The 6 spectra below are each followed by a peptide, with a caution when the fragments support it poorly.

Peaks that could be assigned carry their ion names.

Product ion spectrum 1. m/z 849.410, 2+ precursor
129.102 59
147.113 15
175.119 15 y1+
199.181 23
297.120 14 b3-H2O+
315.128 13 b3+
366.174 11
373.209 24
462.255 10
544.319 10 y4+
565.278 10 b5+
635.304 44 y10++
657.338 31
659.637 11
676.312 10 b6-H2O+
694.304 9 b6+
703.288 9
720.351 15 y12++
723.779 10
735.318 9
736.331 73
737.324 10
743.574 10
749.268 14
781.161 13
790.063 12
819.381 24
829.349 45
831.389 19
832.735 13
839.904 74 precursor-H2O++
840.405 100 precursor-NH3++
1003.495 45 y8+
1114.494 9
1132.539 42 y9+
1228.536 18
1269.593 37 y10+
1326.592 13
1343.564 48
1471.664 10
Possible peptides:
1. EQGIHEGC[Carbamidomethyl]IEQIQR via the M+1 peak	very strong
Chemical formula: C69H113N23O25S
Monoisotopic mass: 1695.7999 Da

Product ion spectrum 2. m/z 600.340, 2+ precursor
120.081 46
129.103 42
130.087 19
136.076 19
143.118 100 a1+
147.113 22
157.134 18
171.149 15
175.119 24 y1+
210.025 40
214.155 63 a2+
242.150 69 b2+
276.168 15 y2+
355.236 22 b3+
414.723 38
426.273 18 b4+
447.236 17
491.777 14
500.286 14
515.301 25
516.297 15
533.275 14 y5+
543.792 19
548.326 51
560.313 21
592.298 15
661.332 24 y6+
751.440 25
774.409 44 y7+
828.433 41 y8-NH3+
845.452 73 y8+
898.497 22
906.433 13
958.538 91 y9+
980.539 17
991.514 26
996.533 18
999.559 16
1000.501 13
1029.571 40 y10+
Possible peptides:
1. [Carbamidomethyl]-IALALQAGETR	moderate

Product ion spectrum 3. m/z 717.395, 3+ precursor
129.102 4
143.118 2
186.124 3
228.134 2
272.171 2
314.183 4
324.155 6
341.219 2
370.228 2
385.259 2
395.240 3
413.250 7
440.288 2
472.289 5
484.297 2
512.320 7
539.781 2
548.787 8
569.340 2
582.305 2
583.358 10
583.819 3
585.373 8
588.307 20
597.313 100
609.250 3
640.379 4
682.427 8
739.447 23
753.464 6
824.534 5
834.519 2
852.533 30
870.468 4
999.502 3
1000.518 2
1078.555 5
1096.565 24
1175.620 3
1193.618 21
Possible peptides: no peptide assigned

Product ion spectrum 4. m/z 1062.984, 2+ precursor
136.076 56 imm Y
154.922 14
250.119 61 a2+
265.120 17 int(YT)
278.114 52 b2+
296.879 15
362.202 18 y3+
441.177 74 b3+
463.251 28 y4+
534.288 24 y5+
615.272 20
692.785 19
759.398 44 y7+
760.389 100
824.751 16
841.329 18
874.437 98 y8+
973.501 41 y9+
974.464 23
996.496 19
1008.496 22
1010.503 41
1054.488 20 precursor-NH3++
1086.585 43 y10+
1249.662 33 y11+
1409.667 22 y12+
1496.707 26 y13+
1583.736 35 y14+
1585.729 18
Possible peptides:
1. NYYTSSC[Carbamidomethyl]YLVN[Deamidated]PQATTNK	weak
2. NYYTSSC[Carbamidomethyl]YLVNPQ[Deamidated]ATTNK	weak

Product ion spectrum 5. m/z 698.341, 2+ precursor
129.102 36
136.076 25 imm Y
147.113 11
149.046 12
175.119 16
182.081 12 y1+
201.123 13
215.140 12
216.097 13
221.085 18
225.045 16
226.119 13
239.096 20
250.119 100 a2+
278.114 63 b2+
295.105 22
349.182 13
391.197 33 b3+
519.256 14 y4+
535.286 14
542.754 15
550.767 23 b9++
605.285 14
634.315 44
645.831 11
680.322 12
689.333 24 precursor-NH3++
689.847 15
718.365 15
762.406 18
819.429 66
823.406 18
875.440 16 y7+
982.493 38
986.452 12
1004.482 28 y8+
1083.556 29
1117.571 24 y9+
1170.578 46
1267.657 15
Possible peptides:
1. NYIENNKHSLY via the M+1 peak	very strong
Chemical formula: C62H91N17O20
Monoisotopic mass: 1393.6626 Da

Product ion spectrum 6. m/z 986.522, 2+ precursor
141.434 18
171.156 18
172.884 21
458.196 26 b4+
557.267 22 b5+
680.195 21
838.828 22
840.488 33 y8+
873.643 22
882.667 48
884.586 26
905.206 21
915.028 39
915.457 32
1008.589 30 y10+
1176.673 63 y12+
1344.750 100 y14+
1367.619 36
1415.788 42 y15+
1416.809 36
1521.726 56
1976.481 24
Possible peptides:
1. QDDVVAPAPAPAPAPVVETK	strong
Chemical formula: C88H142N22O29
Monoisotopic mass: 1971.0313 Da

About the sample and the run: Digest: trypsin. Measured on LTQ Orbitrap Elite (HCD).